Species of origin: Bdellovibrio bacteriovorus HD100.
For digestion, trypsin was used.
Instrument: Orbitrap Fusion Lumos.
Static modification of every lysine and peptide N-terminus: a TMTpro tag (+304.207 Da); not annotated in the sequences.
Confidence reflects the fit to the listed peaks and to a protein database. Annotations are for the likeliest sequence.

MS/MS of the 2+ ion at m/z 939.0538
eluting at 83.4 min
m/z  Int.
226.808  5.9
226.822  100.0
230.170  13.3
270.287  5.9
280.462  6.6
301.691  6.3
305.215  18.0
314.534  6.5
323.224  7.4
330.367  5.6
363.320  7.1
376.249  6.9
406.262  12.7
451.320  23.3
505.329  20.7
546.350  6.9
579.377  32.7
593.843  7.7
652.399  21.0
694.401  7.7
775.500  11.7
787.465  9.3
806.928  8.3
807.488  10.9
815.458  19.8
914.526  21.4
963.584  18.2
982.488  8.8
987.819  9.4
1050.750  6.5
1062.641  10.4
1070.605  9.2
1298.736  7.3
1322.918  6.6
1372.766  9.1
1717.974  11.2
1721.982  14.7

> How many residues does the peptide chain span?
Residues: 11.

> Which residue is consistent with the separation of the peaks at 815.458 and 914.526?
The residue mass of valine (V) is 99.068, which matches the gap of 99.068.

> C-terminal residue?
Lysine, symbol K.

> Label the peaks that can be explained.
451.320: y1 | 579.377: y2 | 694.401: y3 | 807.488: y4 | 963.584: y6 | 1062.641: y7 | 1372.766: y9 | 406.262: b1 | 505.329: b2 | 652.399: b3 | 815.458: b4 | 914.526: b5 | 1070.605: b7 | 1298.736: b9 | 787.465: a4 | 305.215: tag ion

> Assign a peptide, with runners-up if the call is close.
{"TVFYVGVLDQK": "confident, 99%"}

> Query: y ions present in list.
y1, y2, y3, y4, y6, y7 and y9.